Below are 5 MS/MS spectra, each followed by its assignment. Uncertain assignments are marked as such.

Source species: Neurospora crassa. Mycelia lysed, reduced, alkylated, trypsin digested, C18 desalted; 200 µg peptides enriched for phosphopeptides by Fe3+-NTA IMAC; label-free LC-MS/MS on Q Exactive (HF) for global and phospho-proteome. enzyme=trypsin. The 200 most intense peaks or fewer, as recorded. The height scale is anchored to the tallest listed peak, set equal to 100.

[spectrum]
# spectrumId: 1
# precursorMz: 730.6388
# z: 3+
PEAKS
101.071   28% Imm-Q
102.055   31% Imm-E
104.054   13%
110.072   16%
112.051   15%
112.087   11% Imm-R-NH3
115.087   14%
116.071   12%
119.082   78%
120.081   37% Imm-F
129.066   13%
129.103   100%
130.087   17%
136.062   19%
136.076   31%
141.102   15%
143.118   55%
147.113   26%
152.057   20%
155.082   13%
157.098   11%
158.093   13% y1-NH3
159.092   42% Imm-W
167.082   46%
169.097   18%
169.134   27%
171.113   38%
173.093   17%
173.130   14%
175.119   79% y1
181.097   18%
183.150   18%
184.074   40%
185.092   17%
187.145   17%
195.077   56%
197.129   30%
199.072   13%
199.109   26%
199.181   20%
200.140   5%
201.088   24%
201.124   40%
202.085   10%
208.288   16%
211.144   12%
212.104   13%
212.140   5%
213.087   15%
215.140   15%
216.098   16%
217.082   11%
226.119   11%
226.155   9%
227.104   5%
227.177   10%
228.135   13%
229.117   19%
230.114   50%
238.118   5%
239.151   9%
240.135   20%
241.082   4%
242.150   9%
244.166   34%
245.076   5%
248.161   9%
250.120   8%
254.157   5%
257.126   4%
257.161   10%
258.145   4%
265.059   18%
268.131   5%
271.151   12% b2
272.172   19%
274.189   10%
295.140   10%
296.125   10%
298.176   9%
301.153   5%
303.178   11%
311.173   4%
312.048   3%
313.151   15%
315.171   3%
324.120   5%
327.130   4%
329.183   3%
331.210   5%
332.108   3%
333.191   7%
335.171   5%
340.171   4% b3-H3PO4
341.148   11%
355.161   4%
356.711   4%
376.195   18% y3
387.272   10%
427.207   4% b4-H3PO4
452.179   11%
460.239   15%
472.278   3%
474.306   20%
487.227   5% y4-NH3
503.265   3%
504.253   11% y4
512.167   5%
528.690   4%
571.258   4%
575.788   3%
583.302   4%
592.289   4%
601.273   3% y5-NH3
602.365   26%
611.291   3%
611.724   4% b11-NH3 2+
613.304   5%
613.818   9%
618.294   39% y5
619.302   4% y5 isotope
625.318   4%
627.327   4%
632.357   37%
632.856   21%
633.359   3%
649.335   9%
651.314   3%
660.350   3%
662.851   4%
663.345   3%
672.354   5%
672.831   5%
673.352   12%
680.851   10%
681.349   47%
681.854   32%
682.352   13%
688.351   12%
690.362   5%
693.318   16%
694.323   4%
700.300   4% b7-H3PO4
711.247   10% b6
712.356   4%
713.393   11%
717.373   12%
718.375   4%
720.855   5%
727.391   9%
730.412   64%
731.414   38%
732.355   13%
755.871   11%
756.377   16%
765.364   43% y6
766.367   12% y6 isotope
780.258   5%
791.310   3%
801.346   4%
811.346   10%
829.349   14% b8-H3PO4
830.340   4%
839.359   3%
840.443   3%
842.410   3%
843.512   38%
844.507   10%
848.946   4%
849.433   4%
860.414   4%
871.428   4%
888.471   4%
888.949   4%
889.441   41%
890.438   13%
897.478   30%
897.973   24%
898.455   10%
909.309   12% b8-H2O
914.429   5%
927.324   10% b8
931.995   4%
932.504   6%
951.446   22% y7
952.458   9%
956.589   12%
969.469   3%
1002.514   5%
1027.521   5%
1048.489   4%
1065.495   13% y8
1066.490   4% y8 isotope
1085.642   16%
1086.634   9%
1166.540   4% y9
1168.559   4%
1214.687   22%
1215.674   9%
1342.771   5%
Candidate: RNS(ph)SGESEPTNWFNQSNR
Assignment confidence: 0.55
Competing matches: RNSS(ph)GESEPTNWFNQSNR (0.40)
Species: Neurospora crassa
Observed mass: 2188.895 Da

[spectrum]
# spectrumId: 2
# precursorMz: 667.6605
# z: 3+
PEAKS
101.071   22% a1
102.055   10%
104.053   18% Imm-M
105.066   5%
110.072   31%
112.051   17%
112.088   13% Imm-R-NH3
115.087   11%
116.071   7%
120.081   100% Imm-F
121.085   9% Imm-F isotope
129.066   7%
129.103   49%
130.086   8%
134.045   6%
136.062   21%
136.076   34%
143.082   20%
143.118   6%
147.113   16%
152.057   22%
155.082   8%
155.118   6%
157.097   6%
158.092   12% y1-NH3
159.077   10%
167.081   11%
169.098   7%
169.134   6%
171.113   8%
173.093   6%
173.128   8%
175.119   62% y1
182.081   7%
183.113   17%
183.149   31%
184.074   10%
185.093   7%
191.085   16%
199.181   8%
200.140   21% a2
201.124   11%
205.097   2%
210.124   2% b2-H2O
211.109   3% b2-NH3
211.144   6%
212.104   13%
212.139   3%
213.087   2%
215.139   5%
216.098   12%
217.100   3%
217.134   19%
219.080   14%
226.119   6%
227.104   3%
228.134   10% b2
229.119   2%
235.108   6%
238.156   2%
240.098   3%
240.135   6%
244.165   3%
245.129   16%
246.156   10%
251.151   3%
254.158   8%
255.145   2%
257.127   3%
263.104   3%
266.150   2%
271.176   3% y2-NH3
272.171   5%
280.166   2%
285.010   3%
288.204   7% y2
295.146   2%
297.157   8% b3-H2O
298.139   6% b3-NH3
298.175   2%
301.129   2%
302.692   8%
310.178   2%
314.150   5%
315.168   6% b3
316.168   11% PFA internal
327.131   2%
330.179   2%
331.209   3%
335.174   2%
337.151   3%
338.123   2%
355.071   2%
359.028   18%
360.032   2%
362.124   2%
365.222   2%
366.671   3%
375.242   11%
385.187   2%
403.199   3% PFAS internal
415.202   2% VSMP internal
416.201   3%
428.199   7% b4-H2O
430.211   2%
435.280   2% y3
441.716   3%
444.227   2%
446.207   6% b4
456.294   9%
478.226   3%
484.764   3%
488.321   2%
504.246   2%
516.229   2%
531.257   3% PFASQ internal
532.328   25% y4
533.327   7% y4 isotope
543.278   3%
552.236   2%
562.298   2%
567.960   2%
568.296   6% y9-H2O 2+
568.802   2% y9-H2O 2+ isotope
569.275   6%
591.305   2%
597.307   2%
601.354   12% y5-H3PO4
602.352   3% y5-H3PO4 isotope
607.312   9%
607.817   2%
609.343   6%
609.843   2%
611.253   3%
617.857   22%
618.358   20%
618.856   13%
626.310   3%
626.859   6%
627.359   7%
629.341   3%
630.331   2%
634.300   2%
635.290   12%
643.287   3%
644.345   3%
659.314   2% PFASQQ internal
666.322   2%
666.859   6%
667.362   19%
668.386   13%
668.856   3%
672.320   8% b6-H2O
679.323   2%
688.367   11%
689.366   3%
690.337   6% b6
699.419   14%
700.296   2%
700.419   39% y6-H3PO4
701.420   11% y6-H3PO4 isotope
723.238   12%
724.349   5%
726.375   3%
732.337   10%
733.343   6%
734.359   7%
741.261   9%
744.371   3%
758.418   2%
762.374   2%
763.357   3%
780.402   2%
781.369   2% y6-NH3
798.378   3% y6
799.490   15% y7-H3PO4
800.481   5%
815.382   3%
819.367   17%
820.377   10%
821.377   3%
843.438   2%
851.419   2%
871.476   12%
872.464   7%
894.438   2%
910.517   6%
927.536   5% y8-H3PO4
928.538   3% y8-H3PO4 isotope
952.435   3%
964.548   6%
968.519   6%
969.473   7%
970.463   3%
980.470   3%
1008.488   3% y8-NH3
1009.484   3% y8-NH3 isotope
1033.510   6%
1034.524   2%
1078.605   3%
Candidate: QVSMPFASQQVVS(ph)PFLR
Assignment confidence: 0.99
Competing matches: -
Chemical formula: C87H138N23O27PS
Calculated monoisotopic mass: 1999.9591 Da
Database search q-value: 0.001
Species: Neurospora crassa
Observed mass: 1999.960 Da

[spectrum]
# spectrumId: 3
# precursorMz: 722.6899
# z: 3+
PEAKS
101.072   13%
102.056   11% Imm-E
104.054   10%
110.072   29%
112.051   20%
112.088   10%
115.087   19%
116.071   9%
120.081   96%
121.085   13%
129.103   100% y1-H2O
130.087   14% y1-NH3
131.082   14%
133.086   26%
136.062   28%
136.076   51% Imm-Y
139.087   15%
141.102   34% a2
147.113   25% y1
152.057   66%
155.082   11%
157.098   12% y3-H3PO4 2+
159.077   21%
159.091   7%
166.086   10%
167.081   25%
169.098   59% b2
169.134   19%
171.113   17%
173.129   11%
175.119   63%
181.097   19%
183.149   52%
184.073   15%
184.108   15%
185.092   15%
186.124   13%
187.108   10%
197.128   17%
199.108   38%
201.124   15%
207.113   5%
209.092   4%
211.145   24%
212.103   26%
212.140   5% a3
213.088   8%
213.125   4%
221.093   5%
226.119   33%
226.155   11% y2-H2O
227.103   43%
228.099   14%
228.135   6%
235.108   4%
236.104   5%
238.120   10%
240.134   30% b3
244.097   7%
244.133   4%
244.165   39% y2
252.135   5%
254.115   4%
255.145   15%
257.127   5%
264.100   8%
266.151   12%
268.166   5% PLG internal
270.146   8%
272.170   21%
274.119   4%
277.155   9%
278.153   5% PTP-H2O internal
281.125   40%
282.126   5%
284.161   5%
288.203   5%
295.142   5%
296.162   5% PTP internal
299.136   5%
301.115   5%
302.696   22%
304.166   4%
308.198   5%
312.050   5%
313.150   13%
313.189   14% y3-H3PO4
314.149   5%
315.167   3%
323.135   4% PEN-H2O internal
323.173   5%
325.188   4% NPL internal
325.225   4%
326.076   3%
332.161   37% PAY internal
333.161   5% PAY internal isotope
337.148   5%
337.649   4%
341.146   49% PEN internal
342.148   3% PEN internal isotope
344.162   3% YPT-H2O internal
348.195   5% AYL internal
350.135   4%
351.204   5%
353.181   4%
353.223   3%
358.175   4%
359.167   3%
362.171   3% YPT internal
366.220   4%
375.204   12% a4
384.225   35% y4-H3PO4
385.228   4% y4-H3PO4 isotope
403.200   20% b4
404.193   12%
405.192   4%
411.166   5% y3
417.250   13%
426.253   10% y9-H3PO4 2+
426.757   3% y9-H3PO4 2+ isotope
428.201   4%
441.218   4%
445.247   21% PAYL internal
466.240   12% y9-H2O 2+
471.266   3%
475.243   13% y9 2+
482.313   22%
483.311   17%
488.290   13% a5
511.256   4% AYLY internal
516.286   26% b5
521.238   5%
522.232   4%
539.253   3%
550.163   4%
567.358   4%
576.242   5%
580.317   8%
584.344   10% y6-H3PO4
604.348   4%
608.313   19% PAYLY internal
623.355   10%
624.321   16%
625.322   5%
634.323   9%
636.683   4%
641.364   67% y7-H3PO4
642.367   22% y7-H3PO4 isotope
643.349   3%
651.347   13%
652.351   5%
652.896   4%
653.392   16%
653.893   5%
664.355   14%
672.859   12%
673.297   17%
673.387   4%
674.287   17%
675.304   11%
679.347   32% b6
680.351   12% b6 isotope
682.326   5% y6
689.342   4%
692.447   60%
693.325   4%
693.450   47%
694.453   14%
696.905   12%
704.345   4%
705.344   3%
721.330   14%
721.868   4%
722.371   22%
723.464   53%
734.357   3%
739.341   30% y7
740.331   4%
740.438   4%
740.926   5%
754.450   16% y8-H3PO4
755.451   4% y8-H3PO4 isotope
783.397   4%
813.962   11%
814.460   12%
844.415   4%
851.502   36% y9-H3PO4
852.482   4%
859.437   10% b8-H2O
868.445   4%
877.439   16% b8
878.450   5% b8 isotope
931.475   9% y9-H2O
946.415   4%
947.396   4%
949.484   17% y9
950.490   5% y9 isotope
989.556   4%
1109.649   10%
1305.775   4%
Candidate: APAYLYPTPENPLGTVAS(ph)PK
Assignment confidence: 0.99
Competing matches: -
Chemical formula: C97H149N22O32P
Calculated monoisotopic mass: 2165.0446 Da
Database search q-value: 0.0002
Species: Neurospora crassa
Observed mass: 2165.048 Da

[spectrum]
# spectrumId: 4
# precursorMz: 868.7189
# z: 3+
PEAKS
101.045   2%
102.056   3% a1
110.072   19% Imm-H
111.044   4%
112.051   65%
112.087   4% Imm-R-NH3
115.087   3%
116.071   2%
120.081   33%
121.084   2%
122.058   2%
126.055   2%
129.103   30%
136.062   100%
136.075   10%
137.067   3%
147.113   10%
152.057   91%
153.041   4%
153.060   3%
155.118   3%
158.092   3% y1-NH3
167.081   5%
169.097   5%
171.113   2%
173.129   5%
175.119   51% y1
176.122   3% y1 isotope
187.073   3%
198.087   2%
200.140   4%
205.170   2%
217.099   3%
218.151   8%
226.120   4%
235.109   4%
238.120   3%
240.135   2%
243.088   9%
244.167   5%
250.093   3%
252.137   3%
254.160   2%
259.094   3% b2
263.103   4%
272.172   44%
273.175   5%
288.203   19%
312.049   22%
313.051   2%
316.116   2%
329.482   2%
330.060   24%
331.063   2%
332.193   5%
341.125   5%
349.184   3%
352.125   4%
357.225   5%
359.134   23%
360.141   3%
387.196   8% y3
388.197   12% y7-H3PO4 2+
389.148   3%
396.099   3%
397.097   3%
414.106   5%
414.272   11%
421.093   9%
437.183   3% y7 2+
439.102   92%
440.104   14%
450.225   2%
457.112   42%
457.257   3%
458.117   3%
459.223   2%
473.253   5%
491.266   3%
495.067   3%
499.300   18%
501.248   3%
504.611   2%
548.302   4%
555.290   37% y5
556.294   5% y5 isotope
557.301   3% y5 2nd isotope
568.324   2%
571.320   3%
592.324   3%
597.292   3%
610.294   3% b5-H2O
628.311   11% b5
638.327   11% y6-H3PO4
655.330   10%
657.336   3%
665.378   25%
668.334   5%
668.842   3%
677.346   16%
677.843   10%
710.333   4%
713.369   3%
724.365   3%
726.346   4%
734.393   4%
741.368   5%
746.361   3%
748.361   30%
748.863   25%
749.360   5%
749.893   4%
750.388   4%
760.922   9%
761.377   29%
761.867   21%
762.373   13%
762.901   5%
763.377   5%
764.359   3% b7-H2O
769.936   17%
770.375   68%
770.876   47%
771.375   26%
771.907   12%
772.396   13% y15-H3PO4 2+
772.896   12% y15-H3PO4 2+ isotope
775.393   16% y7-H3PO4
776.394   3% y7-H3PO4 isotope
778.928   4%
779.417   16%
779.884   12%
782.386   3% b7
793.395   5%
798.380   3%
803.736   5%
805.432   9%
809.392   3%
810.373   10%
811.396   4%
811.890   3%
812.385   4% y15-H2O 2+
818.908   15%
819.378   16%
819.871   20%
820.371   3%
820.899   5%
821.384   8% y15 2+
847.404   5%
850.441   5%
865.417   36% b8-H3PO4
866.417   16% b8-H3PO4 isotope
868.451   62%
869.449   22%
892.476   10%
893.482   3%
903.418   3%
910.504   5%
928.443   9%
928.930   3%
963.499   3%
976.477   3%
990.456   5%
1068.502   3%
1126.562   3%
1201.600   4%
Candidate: EENVRPGT(ph)PPATTTTVHT(ph)PAPDR
Assignment confidence: 0.50
Competing matches: EENVRPGT(ph)PPAT(ph)TTTVHTPAPDR (0.10); EENVRPGT(ph)PPATT(ph)TTVHTPAPDR (0.10); EENVRPGT(ph)PPATTT(ph)TVHTPAPDR (0.10); other (0.20)
Species: Neurospora crassa
Observed mass: 2603.135 Da

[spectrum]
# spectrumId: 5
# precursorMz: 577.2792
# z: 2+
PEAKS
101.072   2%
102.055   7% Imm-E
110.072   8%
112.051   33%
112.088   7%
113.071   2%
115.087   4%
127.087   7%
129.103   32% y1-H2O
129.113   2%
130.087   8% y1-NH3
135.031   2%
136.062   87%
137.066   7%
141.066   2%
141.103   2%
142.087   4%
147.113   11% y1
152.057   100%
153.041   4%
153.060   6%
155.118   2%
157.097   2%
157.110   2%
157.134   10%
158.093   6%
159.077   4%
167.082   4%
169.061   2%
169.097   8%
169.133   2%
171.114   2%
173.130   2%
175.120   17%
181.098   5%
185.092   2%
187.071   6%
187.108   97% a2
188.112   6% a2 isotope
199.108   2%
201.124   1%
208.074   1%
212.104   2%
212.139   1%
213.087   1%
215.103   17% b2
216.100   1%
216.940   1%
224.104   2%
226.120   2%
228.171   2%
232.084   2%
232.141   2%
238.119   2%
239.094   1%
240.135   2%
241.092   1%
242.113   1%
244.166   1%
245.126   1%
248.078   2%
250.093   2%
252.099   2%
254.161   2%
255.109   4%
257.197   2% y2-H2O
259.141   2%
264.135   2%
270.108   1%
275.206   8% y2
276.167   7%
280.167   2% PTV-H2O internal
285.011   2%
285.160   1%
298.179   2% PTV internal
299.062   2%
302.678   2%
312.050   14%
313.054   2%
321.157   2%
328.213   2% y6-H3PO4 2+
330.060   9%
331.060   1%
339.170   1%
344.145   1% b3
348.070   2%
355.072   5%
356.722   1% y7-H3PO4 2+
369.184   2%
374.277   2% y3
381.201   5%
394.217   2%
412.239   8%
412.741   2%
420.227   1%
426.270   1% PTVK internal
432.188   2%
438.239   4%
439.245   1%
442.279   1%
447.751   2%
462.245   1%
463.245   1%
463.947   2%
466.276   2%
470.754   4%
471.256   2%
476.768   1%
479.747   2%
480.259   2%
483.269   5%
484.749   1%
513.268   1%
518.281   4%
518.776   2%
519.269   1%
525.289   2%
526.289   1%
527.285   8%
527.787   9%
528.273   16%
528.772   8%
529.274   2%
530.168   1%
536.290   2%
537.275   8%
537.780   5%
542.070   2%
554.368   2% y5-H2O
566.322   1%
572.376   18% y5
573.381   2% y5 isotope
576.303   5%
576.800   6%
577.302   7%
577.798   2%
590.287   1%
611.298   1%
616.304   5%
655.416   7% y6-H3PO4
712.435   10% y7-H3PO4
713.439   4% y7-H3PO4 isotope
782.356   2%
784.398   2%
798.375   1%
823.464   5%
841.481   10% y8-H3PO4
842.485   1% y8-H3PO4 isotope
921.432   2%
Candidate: DVEGT(ph)PTVKK
Assignment confidence: 0.99
Competing matches: -
Chemical formula: C46H81N12O20P
Calculated monoisotopic mass: 1152.5428 Da
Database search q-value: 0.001
Species: Neurospora crassa
Observed mass: 1152.544 Da